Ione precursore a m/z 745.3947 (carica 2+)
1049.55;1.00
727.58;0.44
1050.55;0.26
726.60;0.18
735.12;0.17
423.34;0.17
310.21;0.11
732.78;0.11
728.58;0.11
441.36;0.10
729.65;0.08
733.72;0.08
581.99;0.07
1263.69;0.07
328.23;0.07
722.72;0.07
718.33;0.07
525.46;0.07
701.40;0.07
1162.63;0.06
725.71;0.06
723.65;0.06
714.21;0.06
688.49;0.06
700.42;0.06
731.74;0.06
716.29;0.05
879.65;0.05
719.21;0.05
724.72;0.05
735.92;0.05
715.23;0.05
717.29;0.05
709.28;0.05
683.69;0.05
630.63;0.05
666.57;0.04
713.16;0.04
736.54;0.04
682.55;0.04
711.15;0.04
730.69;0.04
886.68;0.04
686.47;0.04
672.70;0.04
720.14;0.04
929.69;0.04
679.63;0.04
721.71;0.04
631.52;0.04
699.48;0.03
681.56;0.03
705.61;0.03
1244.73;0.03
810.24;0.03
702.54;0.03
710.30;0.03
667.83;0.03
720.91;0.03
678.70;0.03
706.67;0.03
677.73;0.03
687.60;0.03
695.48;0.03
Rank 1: [Acetyl]-LATLPTYEEAIAR
Est. probability: 85%
Not ruled out: another sequence or form (confidence 15%)
Modifications: acetylation on the N-terminus
Calculated mass: 1488.7824 Da
Intensity explained: 36%
Bond coverage: 4 of 12
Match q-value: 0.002
Measured neutral mass: 1488.775 Da
Order not fixed by the main ion series: L1-A2, P5-I11, A12-R13
Ion assignments:
1049.55;1.00 y9
727.58;0.44 ?
1050.55;0.26 y9 isotope
726.60;0.18 ?
735.12;0.17 ?
423.34;0.17 b4-H2O
310.21;0.11 b3-H2O
732.78;0.11 ?
728.58;0.11 ?
441.36;0.10 b4
729.65;0.08 ?
733.72;0.08 ?
581.99;0.07 ?
1263.69;0.07 y11
328.23;0.07 b3
722.72;0.07 ?
718.33;0.07 ?
525.46;0.07 ?
701.40;0.07 ?
1162.63;0.06 y10
725.71;0.06 ?
723.65;0.06 ?
714.21;0.06 ?
688.49;0.06 ?
700.42;0.06 ?
731.74;0.06 ?
716.29;0.05 ?
879.65;0.05 ?
719.21;0.05 ?
724.72;0.05 ?
735.92;0.05 ?
715.23;0.05 ?
717.29;0.05 ?
709.28;0.05 ?
683.69;0.05 ?
630.63;0.05 ?
666.57;0.04 ?
713.16;0.04 ?
736.54;0.04 ?
682.55;0.04 ?
711.15;0.04 ?
730.69;0.04 ?
886.68;0.04 ?
686.47;0.04 ?
672.70;0.04 ?
720.14;0.04 ?
929.69;0.04 ?
679.63;0.04 ?
721.71;0.04 ?
631.52;0.04 ?
699.48;0.03 ?
681.56;0.03 ?
705.61;0.03 ?
1244.73;0.03 b11
810.24;0.03 ?
702.54;0.03 ?
710.30;0.03 ?
667.83;0.03 ?
720.91;0.03 ?
678.70;0.03 ?
706.67;0.03 ?
677.73;0.03 ?
687.60;0.03 ?
695.48;0.03 ?

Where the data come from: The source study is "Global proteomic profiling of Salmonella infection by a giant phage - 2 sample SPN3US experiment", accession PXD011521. Proteins were digested with trypsin. Run on LTQ Orbitrap Velos. Fragments were measured at unit resolution, so match them within 0.5 m/z.